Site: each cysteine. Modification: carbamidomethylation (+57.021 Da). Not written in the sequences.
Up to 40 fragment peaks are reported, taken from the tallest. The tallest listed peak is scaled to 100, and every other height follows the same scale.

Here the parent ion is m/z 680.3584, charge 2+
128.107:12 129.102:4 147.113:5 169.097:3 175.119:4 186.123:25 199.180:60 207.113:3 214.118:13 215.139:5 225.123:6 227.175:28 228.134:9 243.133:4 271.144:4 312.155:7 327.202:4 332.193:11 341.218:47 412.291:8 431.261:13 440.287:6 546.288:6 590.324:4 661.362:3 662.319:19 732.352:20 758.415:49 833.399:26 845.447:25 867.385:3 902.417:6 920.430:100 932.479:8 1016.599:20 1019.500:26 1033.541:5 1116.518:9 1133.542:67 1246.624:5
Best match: IINVSTGEDVGQK (high)
PTMs: none; Elemental formula: C57H98N16O22; Mass error: -1.4 ppm; Matched intensity: 73%; Backbone bonds with an ion: 10 of 12; Measured neutral mass: 1358.702 Da
Fragment matches: y1-H2O 129.10, y1 147.11, NV-CO internal 186.12, a2 199.18, NV internal 214.12, b2 227.18, IN internal 228.13, INV internal 327.20, y3 332.19, b3 341.22, a4 412.29, y4 431.26, b4 440.29, y5 546.29, y7 732.35, y8 833.40, y9-H2O 902.42, y9 920.43, y10 1019.50, y11-NH3 1116.52, y11 1133.54, y12 1246.62

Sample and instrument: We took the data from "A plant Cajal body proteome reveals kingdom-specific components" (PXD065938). The specimen is from Nicotiana benthamiana. The sample: material: leaf nuclear fractions and isolated Cajal bodies; extract: fluorescence-activated sorted nuclei and particles, crosslink reversed; method: label-free, Orbitrap Exploris 480, top20 HCD; pooled peak list. Digestion of the proteins employed trypsin. These are deconvoluted peaks, so an ion of higher charge, the precursor included, can appear at its 1+ m/z.